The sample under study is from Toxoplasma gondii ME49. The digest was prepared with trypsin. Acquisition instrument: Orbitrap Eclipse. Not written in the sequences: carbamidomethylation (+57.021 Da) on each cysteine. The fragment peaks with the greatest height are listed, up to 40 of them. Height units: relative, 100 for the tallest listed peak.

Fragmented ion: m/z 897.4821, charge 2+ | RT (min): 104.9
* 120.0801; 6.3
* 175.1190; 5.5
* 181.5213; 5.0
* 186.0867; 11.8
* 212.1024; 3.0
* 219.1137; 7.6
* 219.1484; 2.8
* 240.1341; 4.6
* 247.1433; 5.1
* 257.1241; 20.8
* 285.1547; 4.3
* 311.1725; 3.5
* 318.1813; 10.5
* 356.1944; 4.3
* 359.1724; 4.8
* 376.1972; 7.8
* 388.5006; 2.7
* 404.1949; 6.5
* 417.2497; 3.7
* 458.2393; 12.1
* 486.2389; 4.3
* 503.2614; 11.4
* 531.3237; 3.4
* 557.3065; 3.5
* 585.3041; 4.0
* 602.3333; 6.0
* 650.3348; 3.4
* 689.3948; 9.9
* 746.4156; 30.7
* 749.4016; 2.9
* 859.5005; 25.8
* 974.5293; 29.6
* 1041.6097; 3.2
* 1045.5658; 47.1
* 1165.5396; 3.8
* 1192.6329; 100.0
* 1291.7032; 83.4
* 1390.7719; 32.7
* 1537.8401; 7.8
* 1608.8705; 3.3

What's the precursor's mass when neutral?
1792.950 Da, from (m/z − 1.00728) × 2.

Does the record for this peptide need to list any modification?
None to report.

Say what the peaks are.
{"175.1190": "y(1)", "531.3237": "y(5)", "689.3948": "y(7)", "746.4156": "y(8)", "859.5005": "y(9)", "974.5293": "y(10)", "1045.5658": "y(11)", "1192.6329": "y(12)", "1291.7032": "y(13)", "1390.7719": "y(14)", "1537.8401": "y(15)", "1608.8705": "y(16)", "186.0867": "b(2)", "257.1241": "b(3)", "404.1949": "b(4)", "503.2614": "b(5)", "602.3333": "b(6)", "749.4016": "b(7)", "486.2389": "b(5)-NH3", "585.3041": "b(6)-NH3", "376.1972": "a(4)", "219.1137": "int. AF", "219.1484": "int. FV-CO", "247.1433": "int. FV", "318.1813": "int. AFV", "417.2497": "int. AFVV", "120.0801": "immonium F"}

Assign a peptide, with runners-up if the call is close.
GQAFVVFADLGSATAALR
Conf.: confident
Also possible: none close